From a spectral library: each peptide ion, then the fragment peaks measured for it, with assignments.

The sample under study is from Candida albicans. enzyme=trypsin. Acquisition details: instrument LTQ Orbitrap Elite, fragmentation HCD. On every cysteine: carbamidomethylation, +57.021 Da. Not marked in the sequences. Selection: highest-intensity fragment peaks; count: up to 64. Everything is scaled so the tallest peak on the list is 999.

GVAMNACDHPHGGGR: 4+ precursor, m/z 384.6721
104.054 156 imm(M)
110.072 304 imm(H)
112.088 20 imm(R-NH3)
113.072 23
119.083 18
127.088 644
129.103 999 a2
133.044 50 imm(C(cam))
141.067 34
157.098 186 b2
158.093 91 y1-NH3
166.062 22
175.091 299 internal-AM-CO
175.120 47 y1
186.088 49 internal-NA
201.070 24
203.086 63 internal-AM
207.126 23 internal-HP-CO
225.099 42 internal-DH-CO
228.136 29 b3
235.120 101 internal-HP
236.068 17
242.126 53 y5++
246.092 32 internal-MN
247.119 32
253.095 48 internal-DH
276.067 17 internal-CD
281.646 17
289.163 28 y3
290.653 77 y6++
317.129 34 internal-AMN
329.158 18 y4-NH3
346.185 177 y4
350.178 53
359.183 70 y7++
395.116 19
399.178 23
413.126 32 internal-CDH
416.697 27 y8++
423.215 20
456.166 28
461.147 16 internal-NACD
483.245 131 y5
484.171 26
484.238 26
487.706 19 y9-H2O++
488.203 24 y9-NH3++
496.712 88 y9++
520.266 15
532.231 110 y10++
537.224 48
553.185 24
562.291 17
563.276 34 y6-NH3
570.211 28
572.229 27
580.300 556 y6
580.741 73 y11-NH3++
589.253 130 y11++
595.238 15
598.207 36
717.358 80 y7
832.391 31 y8
992.419 24 y9
Conf.: 0.99